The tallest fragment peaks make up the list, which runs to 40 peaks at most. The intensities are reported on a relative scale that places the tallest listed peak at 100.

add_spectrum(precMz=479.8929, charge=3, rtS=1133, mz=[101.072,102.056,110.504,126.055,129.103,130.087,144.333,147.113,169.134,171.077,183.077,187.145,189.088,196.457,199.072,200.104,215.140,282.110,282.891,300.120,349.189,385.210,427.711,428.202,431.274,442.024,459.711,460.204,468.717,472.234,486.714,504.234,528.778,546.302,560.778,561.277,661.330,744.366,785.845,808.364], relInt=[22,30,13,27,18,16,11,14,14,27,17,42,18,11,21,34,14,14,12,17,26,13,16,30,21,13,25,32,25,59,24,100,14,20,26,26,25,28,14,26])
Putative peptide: ESTLAQM(ox)DDRQK
Confidence: 99%
Modified residues: oxidation on M7; Molecular formula: C56H96N18O24S; Explained intensity: 71%; Backbone bonds with an ion: 8 of 11; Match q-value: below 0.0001; Organism: Sparus aurata
Marked peaks:
504.234 y8^2+
472.234 y8-CH4SO^2+
187.145 internal TL-CO
200.104 internal AQ
460.204 y7-NH3^2+
102.056 a1
744.366 y6-CH4SO
561.277 y9^2+ 13C
560.778 y9^2+
808.364 y6
459.711 y7-H2O^2+
468.717 y7^2+
661.330 y5
101.072 immonium Q
199.072 b2-H2O
431.274 y3
546.302 y4
189.088 a2
129.103 y1-H2O
300.120 b3-H2O
130.087 y1-NH3
215.140 internal TL
147.113 y1
528.778 y9-CH4SO^2+

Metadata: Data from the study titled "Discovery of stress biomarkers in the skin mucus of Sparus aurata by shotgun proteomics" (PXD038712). Organism: Sparus aurata. Conditions of this sample: material: skin mucus; treatment: hypoxia. The enzyme used for digestion was trypsin. The data come from Q Exactive.